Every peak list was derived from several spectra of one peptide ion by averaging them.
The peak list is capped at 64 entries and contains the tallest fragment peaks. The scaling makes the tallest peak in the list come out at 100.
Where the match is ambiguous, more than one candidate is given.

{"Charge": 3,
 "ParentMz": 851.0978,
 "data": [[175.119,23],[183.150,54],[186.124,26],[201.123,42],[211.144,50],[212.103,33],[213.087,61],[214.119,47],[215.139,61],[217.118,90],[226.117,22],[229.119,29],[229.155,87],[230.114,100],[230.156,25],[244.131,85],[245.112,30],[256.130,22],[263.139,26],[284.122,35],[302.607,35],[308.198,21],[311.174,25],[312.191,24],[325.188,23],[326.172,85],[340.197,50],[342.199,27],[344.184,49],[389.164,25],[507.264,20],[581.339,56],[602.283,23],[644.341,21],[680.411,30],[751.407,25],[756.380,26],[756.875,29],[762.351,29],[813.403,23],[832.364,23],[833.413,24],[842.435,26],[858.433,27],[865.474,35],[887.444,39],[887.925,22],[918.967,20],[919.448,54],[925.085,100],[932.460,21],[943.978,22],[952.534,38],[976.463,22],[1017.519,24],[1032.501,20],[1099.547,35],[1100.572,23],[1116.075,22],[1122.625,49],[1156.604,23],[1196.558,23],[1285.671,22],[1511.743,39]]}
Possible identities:
#1 VNPIDFENSEGNLGLSNAVLQHLA [90%]
PTMs: none
Calculated monoisotopic mass: 2550.2714 Da
Residues the ladder does not order: V1-N2, I4-L13, G14-L15, N17-A18, L20-Q21, H22-A24
Marked peaks: 340.20 y3 +HLA, 581.34 y5 +LQ, 680.41 y6 +V, 865.47 y8 +NA, 952.53 y9 +S, 1122.63 y11 +GL, 214.12 b2 +VN, 311.17 b3 +P, 226.12 y4-17^2, 186.12 a2

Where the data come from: The sample derives from Escherichia coli. The technique used to fragment the peptides was HCD.